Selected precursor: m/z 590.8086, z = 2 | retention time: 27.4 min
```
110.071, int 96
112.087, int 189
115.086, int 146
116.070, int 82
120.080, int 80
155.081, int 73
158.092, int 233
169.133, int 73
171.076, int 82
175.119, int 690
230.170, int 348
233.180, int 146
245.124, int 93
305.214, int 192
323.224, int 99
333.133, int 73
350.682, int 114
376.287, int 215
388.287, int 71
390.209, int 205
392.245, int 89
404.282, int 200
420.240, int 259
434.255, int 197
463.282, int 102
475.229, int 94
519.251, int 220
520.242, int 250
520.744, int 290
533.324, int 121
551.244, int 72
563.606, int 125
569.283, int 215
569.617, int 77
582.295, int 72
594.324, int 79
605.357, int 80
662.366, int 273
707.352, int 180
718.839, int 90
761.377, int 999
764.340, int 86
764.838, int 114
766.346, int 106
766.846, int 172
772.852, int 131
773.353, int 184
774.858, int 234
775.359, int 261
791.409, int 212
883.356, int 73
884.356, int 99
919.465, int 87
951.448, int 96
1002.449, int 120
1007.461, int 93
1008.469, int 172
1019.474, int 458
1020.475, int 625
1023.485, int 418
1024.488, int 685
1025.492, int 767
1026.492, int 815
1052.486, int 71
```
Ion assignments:
mz,ion
175.119,y1 +R
390.209,y3 +QS
519.251,y4 +E
761.377,y6 +LE
420.240,b1 +(+304.21)-D
533.324,b2 +L
662.366,b3 +E
791.409,b4 +E
919.465,b5 +Q
158.092,y1-17
245.124,y2-17
392.245,a1
582.295,p-17(2+)
112.087,Imm-R-17
305.214,tag ion
Peptide call: (+304.21)-DLEEQSR [secure, 99%]
Modifications: a TMTpro tag on the N-terminus
Molecular formula: C42[13C]7H82N12[15N]2O19
Calculated mass: 1179.6056 Da
Error: -2.5 ppm
Backbone bonds with an ion: 6 of 6
Protein: DCC-interacting protein 13-alpha (APPL1, Q9UKG1)
Residues: 662-668

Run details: The origin of the sample is Homo sapiens. enzyme=trypsin. These are HCD spectra acquired on Orbitrap Exploris 480.